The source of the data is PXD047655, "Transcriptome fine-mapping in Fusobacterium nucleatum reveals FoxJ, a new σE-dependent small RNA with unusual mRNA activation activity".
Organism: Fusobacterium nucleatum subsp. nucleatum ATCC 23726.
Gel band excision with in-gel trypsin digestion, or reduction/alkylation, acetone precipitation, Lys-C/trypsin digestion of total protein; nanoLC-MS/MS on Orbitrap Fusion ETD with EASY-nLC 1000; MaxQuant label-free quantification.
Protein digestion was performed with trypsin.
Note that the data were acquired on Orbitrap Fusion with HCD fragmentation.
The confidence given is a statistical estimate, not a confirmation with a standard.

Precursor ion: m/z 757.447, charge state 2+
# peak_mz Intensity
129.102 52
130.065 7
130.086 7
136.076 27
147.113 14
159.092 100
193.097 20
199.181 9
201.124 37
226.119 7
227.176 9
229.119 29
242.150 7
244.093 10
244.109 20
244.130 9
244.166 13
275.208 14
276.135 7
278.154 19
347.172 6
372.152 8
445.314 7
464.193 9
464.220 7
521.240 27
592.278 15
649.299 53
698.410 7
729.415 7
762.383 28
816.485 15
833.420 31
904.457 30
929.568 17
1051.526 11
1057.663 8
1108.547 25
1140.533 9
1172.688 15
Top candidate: DLLDKIEELGIKK (prob. 0.99)
Modifications: none; Chemical formula: C68H120N16O22; Explained intensity: 30%; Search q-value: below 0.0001; Source protein: DNA-directed RNA polymerase subunit beta' (rpoC, Q8RHI7); Species: Fusobacterium nucleatum; Observed mass: 1512.879 Da; Residues the ladder does not order: D1-L2, E7-L9, G10-I11
Explained peaks:
m/z 129.102: y(1)-H2O
m/z 130.086: y(1)-NH3
m/z 147.113: y(1)
m/z 201.124: a(2)
m/z 229.119: b(2)
m/z 275.208: y(2)
m/z 445.314: y(4)
m/z 698.410: b(6)
m/z 816.485: y(7)
m/z 929.568: y(8)
m/z 1057.663: y(9)
m/z 1172.688: y(10)
Apparently also in the isolation window: GYWGFAALGAGGEMK/2 at m/z 757.86, with y(2) 278.154, b(4) 464.193, y(4) 464.220, y(5) 521.240, y(6) 592.278, y(7) 649.299, y(8) 762.383, y(9) 833.420, y(10) 904.457, y(11) 1051.526, y(12) 1108.547